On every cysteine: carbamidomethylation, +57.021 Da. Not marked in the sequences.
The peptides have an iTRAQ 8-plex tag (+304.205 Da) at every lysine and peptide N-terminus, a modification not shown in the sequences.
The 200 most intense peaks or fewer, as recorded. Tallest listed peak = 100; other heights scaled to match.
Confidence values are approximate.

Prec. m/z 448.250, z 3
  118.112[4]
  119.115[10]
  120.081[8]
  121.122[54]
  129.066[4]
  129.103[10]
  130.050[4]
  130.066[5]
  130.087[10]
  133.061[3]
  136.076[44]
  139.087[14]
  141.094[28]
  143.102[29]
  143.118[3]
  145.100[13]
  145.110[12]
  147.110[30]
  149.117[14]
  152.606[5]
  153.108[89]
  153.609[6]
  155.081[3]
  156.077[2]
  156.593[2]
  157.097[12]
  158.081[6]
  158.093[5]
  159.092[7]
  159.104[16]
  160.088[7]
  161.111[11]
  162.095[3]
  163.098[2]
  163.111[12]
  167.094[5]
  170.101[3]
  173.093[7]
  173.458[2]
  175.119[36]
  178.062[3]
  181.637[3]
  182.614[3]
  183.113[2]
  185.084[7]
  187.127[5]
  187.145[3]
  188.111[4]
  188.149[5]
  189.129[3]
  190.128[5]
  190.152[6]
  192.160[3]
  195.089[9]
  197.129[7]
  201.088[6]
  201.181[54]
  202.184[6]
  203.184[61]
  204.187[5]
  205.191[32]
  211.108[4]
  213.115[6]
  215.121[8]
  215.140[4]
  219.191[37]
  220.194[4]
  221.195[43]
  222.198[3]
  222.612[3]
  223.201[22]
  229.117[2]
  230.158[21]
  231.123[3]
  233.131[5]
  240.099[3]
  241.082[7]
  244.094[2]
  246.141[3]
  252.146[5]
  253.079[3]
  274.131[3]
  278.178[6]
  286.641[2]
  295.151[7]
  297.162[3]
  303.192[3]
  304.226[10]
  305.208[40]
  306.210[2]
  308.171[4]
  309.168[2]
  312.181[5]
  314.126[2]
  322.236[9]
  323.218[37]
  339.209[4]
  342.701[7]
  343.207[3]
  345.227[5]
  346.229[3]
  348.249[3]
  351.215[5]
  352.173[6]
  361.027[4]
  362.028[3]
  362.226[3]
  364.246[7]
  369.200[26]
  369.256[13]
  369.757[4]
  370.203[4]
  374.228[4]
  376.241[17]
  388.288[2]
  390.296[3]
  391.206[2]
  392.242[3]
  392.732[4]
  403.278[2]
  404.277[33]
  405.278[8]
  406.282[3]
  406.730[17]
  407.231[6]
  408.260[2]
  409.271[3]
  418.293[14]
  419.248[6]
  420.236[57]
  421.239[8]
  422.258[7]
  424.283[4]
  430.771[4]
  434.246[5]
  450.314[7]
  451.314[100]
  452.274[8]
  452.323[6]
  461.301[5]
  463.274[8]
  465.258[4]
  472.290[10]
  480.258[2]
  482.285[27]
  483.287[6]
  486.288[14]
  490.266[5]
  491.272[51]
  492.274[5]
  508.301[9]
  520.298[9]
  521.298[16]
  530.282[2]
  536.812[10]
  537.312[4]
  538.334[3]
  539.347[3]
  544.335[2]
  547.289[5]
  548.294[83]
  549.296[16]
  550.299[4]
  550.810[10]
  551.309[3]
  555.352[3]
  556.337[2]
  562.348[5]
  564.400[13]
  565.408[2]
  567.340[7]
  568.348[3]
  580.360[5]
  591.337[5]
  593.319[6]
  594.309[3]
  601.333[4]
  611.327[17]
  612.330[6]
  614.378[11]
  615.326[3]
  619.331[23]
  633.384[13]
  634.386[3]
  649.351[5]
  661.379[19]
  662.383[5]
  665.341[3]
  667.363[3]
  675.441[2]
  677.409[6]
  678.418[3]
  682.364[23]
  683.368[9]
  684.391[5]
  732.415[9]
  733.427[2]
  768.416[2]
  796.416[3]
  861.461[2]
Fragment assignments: 175.119 y1 +R, 312.181 y2 +H, 156.593 y2^2+, 369.200 y3 +G, 482.285 y4 +L, 611.327 y5 +E, 682.364 y6 +A, 420.236 b1 +D, 491.272 b2 +A, 548.294 b3 +G, 661.379 b4 +L, 732.415 b5 +A, 861.461 b6 +E, 158.093 y1-17, 295.151 y2-17, 352.173 y3-17, 465.258 y4-17, 233.131 y4-17^2+, 593.319 y5-18, 594.309 y5-17, 297.162 y5-18^2+, 665.341 y6-17, 530.282 b3-18, 392.242 a1, 463.274 a2, 520.298 a3, 633.384 a4, 308.171 internal LGH, 118.112 reporter, 119.115 reporter, 121.122 reporter, 370.203 y3 isotope, 421.239 b1 isotope, 483.287 y4 isotope, 492.274 b2 isotope, 549.296 b3 isotope, 550.299 b3 2nd isotope, 612.330 y5 isotope, 634.386 a4 isotope, 662.383 b4 isotope, 683.368 y6 isotope
Ranking:
#1 DAGLAELGHR (prob. 99%)
Modifications: only the fixed ones
Elemental formula: C50[13C]7H95N18[15N]O18
Calculated monoisotopic mass: 1341.7308 Da
Backbone bonds with an ion: 9 of 9
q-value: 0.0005
Source protein: Pre-B-cell leukemia homeobox interacting protein 1 (PBXIP1, A0A0B8RTE0)
Protein's organism: Sus scrofa
Stretches of unproven order: none

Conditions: Taxon: Sus scrofa domesticus. Recorded for this sample: run type: fraction series; strain: Duroc x Landrace x Large White crossbred; material: longissimus dorsi skeletal muscle; multiplexed diets: control (1.31% lysine), lysine deficiency (0.83% lysine), lysine rescue, pooled reference; fraction: 10. Protein digestion was performed with trypsin. Tandem mass spectra were obtained on Orbitrap Fusion by means of HCD fragmentation.